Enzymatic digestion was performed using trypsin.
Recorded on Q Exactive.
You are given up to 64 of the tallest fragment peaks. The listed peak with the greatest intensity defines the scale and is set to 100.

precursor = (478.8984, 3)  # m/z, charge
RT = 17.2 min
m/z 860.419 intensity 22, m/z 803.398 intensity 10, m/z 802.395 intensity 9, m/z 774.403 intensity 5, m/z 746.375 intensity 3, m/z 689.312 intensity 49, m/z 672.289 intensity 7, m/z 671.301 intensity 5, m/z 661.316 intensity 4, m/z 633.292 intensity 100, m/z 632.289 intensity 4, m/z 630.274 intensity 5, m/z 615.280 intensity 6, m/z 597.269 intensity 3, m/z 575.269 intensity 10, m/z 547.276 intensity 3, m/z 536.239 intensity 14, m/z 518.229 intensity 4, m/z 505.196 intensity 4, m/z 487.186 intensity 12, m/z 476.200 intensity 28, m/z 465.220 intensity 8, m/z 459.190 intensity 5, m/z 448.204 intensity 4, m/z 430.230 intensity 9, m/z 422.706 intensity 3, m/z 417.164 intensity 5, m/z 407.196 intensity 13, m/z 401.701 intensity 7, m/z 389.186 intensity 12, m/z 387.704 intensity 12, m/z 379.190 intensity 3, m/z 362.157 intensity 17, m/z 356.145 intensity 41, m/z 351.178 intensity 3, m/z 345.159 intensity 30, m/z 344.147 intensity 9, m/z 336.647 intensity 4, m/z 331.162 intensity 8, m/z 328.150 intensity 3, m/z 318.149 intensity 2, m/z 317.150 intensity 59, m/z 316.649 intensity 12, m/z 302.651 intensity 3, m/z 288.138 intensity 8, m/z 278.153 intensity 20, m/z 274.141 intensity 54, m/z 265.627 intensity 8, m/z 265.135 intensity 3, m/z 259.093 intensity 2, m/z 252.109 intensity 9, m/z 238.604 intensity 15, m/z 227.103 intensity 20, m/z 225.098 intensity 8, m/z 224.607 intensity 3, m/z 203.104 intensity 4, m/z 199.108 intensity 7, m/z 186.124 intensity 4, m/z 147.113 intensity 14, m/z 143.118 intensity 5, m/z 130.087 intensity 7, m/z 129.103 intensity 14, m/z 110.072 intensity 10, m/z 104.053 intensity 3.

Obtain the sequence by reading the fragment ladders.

The neutral mass calculated from the precursor m/z 478.8984 and charge 3+ is 1433.673 Da.

y ions, from the C-terminus, starting at water plus a proton (19.018):
y1 147.113: +128.095 = K
y2 278.153: +131.040 = M
y3 407.196: +129.043 = E
y4 536.239: +129.043 = E
y5 633.292: +97.053 = P
y6 746.375: +113.083 = L/I
y7 803.398: +57.023 = G
y8 860.419: +57.021 = G
Last y ion to MH+: 574.26 = a gap, not read here

b ions in order from the N-terminus, measured from a proton (1.007):
b2 225.098: +224.091 = possibly H + S (order not shown)
b3 362.157: +137.059 = H
b4 476.200: +114.043 = N
b5 575.269: +99.069 = V
b6 632.289: +57.020 = G
b7 689.312: +57.023 = G
b8 802.395: +113.083 = L/I

These singly charged ions give only part of the sequence: <gap 224.091>HNVGGLPEEMK. L = Leu or Ile.

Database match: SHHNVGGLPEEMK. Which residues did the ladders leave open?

SH accounts for the 224.091 gap (calc. 224.091).
Whole peptide: calculated 1433.672 Da, measured 1433.673.

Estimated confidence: confident, 99%
Labelled peaks:
imm. M: 104.053
imm. H: 110.072
y1-H2O: 129.103
y1-NH3: 130.087
y1: 147.113
internal PE-CO: 199.108
b2: 225.098
internal PE: 227.103
b4^2: 238.604
internal HN: 252.109
internal EE: 259.093
y2: 278.153
b5^2: 288.138
b6^2: 316.649
y5^2: 317.150
b7-NH3^2: 336.647
b3-H2O: 344.147
b7^2: 345.159
internal HNV: 351.178
internal PEE: 356.145
b3: 362.157
y3-H2O: 389.186
b8^2: 401.701
y3: 407.196
a4: 448.204
b4: 476.200
internal PEEM: 487.186
y4-H2O: 518.229
y4: 536.239
a5: 547.276
b5: 575.269
b6: 632.289
y5: 633.292
a7: 661.316
b7-H2O: 671.301
b7-NH3: 672.289
b7: 689.312
y6: 746.375
a8: 774.403
b8: 802.395
y7: 803.398
y8: 860.419